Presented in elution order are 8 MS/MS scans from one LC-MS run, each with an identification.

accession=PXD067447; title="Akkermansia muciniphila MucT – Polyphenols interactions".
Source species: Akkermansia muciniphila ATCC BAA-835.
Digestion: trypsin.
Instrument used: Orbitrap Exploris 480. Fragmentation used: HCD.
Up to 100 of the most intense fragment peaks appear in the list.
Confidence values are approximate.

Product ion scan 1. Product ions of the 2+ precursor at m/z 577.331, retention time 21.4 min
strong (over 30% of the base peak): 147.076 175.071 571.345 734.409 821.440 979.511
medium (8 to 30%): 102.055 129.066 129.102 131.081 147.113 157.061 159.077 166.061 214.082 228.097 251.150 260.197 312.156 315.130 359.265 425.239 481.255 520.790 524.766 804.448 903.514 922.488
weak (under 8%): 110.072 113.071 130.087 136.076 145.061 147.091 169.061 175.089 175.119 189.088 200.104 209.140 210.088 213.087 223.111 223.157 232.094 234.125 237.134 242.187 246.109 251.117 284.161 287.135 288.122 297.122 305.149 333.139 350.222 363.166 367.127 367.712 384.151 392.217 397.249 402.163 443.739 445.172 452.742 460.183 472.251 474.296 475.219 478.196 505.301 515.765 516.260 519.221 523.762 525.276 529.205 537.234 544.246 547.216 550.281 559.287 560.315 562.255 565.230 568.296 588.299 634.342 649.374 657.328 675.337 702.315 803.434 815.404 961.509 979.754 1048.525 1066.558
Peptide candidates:
#1 IHVGLEIGTSK, 90%
Calculated mass: 1152.6503 Da
Organism: Akkermansia muciniphila
Explained peaks:
* 102.06 = imm. E
* 110.07 = imm. H
* 129.10 = y1-H2O
* 130.09 = y1-NH3
* 147.11 = y1
* 223.16 = a2
* 251.15 = b2
* 350.22 = b3
* 392.22 = y4
* 505.30 = y5
* 520.79 = y10²⁺
* 634.34 = y6
* 649.37 = b6
* 804.45 = y8
* 903.51 = y9
Probably mixed in: SSGTSYPDVLK, 2+, precursor 577.29. Ions: b2 175.07, b3 232.09, y2 260.20, b4 333.14, y3 359.27, y4 474.30, y5 571.35, y6 734.41, y7 821.44, y8 922.49, y9 979.51

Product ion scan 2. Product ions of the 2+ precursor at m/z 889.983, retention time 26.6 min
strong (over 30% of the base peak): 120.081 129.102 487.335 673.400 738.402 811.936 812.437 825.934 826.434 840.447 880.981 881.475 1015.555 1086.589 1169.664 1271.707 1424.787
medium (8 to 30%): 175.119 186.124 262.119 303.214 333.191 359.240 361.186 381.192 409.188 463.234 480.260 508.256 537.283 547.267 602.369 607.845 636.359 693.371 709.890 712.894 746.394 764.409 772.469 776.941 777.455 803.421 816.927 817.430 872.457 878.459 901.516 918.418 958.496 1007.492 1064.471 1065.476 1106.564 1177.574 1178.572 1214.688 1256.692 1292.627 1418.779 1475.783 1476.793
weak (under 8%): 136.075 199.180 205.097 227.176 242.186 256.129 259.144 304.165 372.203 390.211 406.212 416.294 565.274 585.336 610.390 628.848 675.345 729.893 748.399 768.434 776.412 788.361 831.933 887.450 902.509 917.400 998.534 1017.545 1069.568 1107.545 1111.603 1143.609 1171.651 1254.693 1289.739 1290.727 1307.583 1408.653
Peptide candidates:
#1 VGFGFGKANEVADAIRK, 99%
Calculated mass: 1777.9475 Da
Organism: Akkermansia muciniphila
Explained peaks:
* 120.08 = imm. F
* 129.10 = a2
* 186.12 = internal GK
* 205.10 = internal GF
* 262.12 = internal GFG
* 303.21 = y2
* 304.17 = b3
* 333.19 = a4
* 361.19 = b4
* 390.21 = internal GFGK
* 409.19 = internal GFGF
* 416.29 = y3
* 480.26 = a5
* 487.34 = y4
* 508.26 = b5
* 537.28 = a6
* 547.27 = b6-H2O
* 565.27 = b6
* 585.34 = y5-NH3
* 602.37 = y5
* 607.85 = y11²⁺
* 636.36 = y12²⁺
* 673.40 = y6
* 693.37 = b7
* 709.89 = y13²⁺
* 729.89 = y14-NH3²⁺
* 738.40 = y14²⁺
* 746.39 = b8-H2O
* 764.41 = b8
* 772.47 = y7
* 803.42 = y15-NH3²⁺
* 811.94 = y15²⁺
* 812.44 = y15²⁺+i
* 816.93 = b16²⁺
* 817.43 = b16²⁺+i
* 831.93 = y16-NH3²⁺
* 840.45 = y16²⁺
* 878.46 = b9
* 880.98 = p-H2O²⁺
* 881.48 = p-NH3²⁺
* 901.52 = y8
* 998.53 = y9-NH3
* 1007.49 = b10
* 1015.56 = y9
* 1069.57 = y10-NH3
* 1086.59 = y10
* 1106.56 = b11
* 1214.69 = y11
* 1254.69 = y12-NH3
* 1271.71 = y12
* 1292.63 = b13
* 1418.78 = y13
* 1475.78 = y14
* 1476.79 = y14+i

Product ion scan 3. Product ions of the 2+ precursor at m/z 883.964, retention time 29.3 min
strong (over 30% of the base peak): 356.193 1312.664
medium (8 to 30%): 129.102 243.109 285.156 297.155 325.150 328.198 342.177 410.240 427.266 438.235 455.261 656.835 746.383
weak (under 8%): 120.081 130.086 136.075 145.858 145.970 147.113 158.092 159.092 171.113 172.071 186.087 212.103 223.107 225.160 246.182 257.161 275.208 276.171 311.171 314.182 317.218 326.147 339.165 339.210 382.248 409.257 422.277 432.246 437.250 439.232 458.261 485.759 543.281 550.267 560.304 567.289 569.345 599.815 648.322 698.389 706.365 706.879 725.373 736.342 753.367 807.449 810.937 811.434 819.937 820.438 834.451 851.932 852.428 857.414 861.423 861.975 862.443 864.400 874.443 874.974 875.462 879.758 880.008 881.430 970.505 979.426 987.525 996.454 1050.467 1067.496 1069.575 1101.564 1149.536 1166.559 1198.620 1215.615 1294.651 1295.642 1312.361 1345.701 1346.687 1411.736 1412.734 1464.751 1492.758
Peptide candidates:
#1 LGNAVPNNLQWQDAVK, 99%
Calculated mass: 1765.9111 Da
Organism: Akkermansia muciniphila
Explained peaks:
* 129.10 = y1-H2O
* 130.09 = y1-NH3
* 147.11 = y1
* 158.09 = internal NA-CO
* 159.09 = imm. W
* 171.11 = b2
* 172.07 = internal GN
* 186.09 = internal NA
* 212.10 = internal PN
* 243.11 = internal GNA
* 246.18 = y2
* 257.16 = a3
* 285.16 = b3
* 311.17 = internal VPN
* 317.22 = y3
* 326.15 = internal PNN
* 328.20 = a4
* 339.17 = b4-NH3
* 342.18 = internal NNL
* 356.19 = b4
* 427.27 = a5
* 432.25 = y4
* 437.25 = b5-H2O
* 438.24 = b5-NH3
* 439.23 = internal PNNL
* 455.26 = b5
* 543.28 = y5-NH3
* 560.30 = y5
* 567.29 = internal PNNLQ
* 648.32 = y11-NH3²⁺
* 656.84 = y11²⁺
* 706.37 = y12²⁺
* 746.38 = y6
* 753.37 = internal PNNLQW
* 857.41 = y7-NH3
* 874.44 = y7
* 970.51 = y8-NH3
* 987.53 = y8
* 1101.56 = y9
* 1215.62 = y10
* 1294.65 = y11-H2O
* 1295.64 = y11-NH3
* 1312.66 = y11
* 1411.74 = y12
* 1412.73 = y12+i
* 1464.75 = y13-H2O

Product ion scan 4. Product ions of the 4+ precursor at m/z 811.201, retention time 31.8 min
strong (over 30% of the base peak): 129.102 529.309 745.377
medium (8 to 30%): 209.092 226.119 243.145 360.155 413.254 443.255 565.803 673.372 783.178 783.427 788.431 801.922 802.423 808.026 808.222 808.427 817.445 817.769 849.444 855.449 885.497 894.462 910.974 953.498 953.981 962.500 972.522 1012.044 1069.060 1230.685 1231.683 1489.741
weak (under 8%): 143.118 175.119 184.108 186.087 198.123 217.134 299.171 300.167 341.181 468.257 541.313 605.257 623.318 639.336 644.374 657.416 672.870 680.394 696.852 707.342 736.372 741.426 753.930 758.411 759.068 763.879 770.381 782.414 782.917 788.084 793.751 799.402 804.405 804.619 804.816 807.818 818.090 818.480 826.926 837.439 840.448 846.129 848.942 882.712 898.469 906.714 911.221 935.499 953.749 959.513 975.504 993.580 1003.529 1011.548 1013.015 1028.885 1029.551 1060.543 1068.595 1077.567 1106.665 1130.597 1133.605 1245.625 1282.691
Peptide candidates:
#1 IPGVTVNRVAVPDKVVALTFDDGPHGTLTPR, 90%
Calculated mass: 3240.7619 Da
Organism: Akkermansia muciniphila
Explained peaks:
* 175.12 = y1
* 468.26 = y9²⁺
* 644.37 = y6
* 707.34 = y13²⁺
* 763.88 = y14²⁺
* 799.40 = y15²⁺
* 802.42 = y23³⁺
* 848.94 = y16²⁺
* 849.44 = y16²⁺+i
* 898.47 = y17²⁺
* 935.50 = y9
* 953.50 = y18-H2O²⁺
* 962.50 = y18²⁺
* 1106.67 = b11
Probably mixed in: NKGINGADAQEALDRVGITVNKNAIPFDTGSPMKPSGIR, 5+, precursor 811.22. Ions: b2 243.15, b3 300.17, b4 413.25, y5 529.31, b8 770.38, y8 885.50, y9 972.52, y10 1029.55, y11 1130.60, y12 1245.63, y14 1489.74

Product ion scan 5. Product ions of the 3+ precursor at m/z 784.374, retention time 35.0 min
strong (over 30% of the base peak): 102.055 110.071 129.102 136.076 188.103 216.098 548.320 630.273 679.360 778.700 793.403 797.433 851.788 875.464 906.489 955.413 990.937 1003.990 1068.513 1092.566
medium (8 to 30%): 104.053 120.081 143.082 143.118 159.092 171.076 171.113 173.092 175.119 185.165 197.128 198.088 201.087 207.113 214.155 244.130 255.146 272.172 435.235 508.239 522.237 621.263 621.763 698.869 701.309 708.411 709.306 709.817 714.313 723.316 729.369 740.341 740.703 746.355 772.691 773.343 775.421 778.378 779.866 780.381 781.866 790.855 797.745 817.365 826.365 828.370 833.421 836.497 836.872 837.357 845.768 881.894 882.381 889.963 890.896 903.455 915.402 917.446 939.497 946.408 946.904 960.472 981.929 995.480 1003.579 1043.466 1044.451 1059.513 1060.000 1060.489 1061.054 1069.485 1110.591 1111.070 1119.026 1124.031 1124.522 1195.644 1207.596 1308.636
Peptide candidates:
#1 NTESNGRFHTDWLNMIYPR, 99%
Calculated mass: 2350.0913 Da
Organism: Akkermansia muciniphila
Explained peaks:
* 102.06 = imm. E
* 104.05 = imm. M
* 110.07 = imm. H
* 120.08 = imm. F
* 136.08 = imm. Y
* 159.09 = imm. W
* 175.12 = y1
* 188.10 = a2
* 198.09 = b2-H2O
* 216.10 = b2
* 255.15 = y2-NH3
* 272.17 = y2
* 435.24 = y3
* 522.24 = b9²⁺
* 548.32 = y4
* 621.26 = b11-H2O²⁺
* 621.76 = b11-NH3²⁺
* 630.27 = b11²⁺
* 679.36 = y5
* 714.31 = b12-H2O²⁺
* 723.32 = b12²⁺
* 746.36 = y18³⁺
* 778.70 = p-NH3³⁺
* 793.40 = y6
* 828.37 = b14-NH3²⁺
* 836.87 = b14²⁺
* 903.46 = y14²⁺
* 906.49 = y7
* 960.47 = y15²⁺
* 995.48 = y16-NH3²⁺
* 1003.99 = y16²⁺
* 1043.47 = b9
* 1059.51 = y17-H2O²⁺
* 1060.00 = y17-NH3²⁺
* 1068.51 = y17²⁺
* 1092.57 = y8
* 1119.03 = y18²⁺
* 1207.60 = y9
* 1308.64 = y10

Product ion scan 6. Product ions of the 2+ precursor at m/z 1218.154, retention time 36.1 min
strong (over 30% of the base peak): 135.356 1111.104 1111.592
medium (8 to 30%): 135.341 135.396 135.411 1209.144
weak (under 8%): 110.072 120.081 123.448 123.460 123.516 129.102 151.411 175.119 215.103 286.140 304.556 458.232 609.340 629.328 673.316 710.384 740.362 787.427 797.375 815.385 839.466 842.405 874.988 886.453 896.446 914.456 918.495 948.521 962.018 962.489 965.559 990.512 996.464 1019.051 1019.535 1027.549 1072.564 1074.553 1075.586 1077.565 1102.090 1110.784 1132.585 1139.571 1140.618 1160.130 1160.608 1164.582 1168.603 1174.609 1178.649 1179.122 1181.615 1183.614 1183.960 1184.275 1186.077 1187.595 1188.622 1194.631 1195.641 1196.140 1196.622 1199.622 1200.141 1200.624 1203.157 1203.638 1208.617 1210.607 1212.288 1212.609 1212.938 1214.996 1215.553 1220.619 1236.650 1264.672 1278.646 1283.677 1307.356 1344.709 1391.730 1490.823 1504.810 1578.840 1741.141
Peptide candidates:
#1 VDAIGGSSAGVIINSEVRTSSLFR, 99%
Calculated mass: 2434.2816 Da
Organism: Akkermansia muciniphila
Explained peaks:
* 120.08 = imm. F
* 175.12 = y1
* 215.10 = b2
* 286.14 = b3
* 609.34 = y5
* 710.38 = y6
* 740.36 = b9-H2O
* 797.38 = b10-H2O
* 815.39 = b10
* 839.47 = y15²⁺
* 874.99 = y16²⁺
* 896.45 = b11-H2O
* 914.46 = b11
* 918.50 = y17²⁺
* 948.52 = y8-NH3
* 962.02 = y18²⁺
* 965.56 = y8
* 990.51 = y19²⁺
* 1019.05 = y20²⁺
* 1027.55 = b12
* 1075.59 = y21²⁺
* 1077.57 = y9-NH3
* 1102.09 = y22-H2O²⁺
* 1111.10 = y22²⁺
* 1140.62 = b13
* 1164.58 = y10-NH3
* 1168.60 = y23²⁺
* 1181.62 = y10
* 1209.14 = p-H2O²⁺
* 1236.65 = b14-H2O
* 1278.65 = y11-NH3
* 1391.73 = y12-NH3
* 1504.81 = y13-NH3

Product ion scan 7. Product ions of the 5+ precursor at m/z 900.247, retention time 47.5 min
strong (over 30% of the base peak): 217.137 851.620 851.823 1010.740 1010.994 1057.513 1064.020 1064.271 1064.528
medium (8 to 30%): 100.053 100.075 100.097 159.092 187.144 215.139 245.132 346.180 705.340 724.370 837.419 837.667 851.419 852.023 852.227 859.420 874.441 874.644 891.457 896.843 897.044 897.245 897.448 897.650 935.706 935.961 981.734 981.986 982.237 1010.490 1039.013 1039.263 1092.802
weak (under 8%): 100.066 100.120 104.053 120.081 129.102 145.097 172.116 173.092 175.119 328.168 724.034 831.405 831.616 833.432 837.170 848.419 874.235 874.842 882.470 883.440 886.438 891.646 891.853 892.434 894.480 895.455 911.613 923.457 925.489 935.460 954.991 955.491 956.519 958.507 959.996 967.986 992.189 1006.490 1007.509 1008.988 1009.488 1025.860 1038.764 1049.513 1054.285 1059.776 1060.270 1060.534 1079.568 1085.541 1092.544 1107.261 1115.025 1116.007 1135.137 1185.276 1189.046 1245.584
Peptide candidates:
#1 TIVEEGPDAIRELLEWGVNFDPGNQGEDYELAREGGHTKR, 90%
Calculated mass: 4496.1633 Da
Organism: Akkermansia muciniphila
Explained peaks:
* 120.08 = imm. F
* 159.09 = imm. W
* 175.12 = y1
* 187.14 = a2
* 215.14 = b2
* 705.34 = y19³⁺
* 833.43 = b15²⁺
* 859.42 = y15²⁺
* 896.84 = p-NH3⁵⁺
* 897.04 = p-NH3⁵⁺+i
* 897.25 = p-NH3⁵⁺+2i
* 897.45 = p-NH3⁵⁺+3i
* 923.46 = y16²⁺
* 954.99 = b17²⁺
* 955.49 = b17²⁺+i
* 1007.51 = b10-H2O
* 1008.99 = y18²⁺
* 1009.49 = y18²⁺+i
* 1057.51 = y19²⁺
* 1115.03 = y20²⁺
* 1245.58 = y22²⁺

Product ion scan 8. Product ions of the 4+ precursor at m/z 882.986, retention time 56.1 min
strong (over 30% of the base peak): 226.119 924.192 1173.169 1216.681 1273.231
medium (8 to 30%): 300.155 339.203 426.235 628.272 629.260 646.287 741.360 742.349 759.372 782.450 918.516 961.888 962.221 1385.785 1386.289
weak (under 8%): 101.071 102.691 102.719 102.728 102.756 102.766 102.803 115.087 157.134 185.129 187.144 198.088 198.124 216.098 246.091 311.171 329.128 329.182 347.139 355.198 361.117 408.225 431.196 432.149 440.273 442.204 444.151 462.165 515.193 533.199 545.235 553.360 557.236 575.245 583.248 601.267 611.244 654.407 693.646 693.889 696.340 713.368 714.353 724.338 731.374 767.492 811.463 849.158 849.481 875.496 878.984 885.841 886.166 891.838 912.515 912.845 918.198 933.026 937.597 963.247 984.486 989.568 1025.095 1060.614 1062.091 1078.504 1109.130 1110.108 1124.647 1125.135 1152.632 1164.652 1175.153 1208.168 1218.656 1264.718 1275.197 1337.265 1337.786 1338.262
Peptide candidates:
#1 LADMNTLPQISPQAALNLVRNMAEGLLTLHRK, 99%
Calculated mass: 3527.9069 Da
Organism: Akkermansia muciniphila
Explained peaks:
* 101.07 = imm. Q
* 157.13 = a2
* 185.13 = b2
* 198.09 = internal NT-H2O
* 198.12 = internal PQ-CO
* 216.10 = internal NT
* 226.12 = internal PQ
* 246.09 = internal MN
* 300.16 = b3
* 311.17 = internal NTL-H2O
* 329.13 = internal MNT-H2O
* 329.18 = internal NTL
* 339.20 = internal LPQ
* 347.14 = internal MNT
* 361.12 = internal DMN
* 426.24 = internal NTLP
* 431.20 = b4
* 440.27 = y3
* 462.17 = internal DMNT
* 545.24 = b5
* 553.36 = y4
* 628.27 = b6-H2O
* 629.26 = b6-NH3
* 646.29 = b6
* 654.41 = y5
* 731.37 = a7
* 741.36 = b7-H2O
* 742.35 = b7-NH3
* 759.37 = b7
* 767.49 = y6
* 782.45 = y21³⁺
* 811.46 = y22³⁺
* 849.16 = y23³⁺
* 891.84 = y24³⁺
* 924.19 = y25³⁺
* 933.03 = y16²⁺
* 937.60 = y8
* 961.89 = y26³⁺
* 962.22 = y26³⁺+i
* 984.49 = b9
* 989.57 = y17²⁺
* 1025.10 = y18²⁺
* 1060.61 = y19²⁺
* 1124.65 = y20²⁺
* 1164.65 = y21-NH3²⁺
* 1173.17 = y21²⁺
* 1208.17 = y22-NH3²⁺
* 1216.68 = y22²⁺
* 1264.72 = y23-NH3²⁺
* 1273.23 = y23²⁺
* 1337.27 = y24²⁺
* 1385.79 = y25²⁺
* 1386.29 = y25²⁺+i